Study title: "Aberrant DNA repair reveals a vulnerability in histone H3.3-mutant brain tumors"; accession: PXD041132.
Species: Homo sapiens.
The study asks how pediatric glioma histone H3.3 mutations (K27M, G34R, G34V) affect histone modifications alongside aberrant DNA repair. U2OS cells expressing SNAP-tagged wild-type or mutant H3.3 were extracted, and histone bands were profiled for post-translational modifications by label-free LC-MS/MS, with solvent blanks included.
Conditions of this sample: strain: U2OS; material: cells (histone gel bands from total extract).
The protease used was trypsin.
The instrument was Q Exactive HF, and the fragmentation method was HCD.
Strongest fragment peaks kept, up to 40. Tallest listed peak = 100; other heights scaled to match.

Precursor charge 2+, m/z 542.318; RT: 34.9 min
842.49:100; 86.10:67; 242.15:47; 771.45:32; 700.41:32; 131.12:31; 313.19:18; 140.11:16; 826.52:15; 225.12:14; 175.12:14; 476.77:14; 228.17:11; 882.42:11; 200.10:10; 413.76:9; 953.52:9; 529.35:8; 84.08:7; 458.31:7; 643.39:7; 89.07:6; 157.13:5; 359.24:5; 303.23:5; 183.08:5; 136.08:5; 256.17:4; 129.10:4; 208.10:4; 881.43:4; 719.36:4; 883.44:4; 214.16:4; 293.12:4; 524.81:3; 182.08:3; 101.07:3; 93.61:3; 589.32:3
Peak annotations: y1 (175.12) | y2 (359.24) | y3 (458.31) | y4 (529.35) | y5 (643.39) | y6 (700.41) | y7 (771.45) | y8 (842.49) | b2 (242.15) | b3 (313.19) | y9-NH3 (953.52) | b2-NH3 (225.12) | a2 (214.16) | internal QA (200.10) | imm. L/I (86.10) | imm. Q (101.07)
Peptide: LQAAGNAVK(+56.03)R (confidence 0.90)
Mods: propionylation on K9
Intensity explained: 67%
Cleavages seen: 8 of 9
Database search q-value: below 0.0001
Order taken from the database: L1-Q2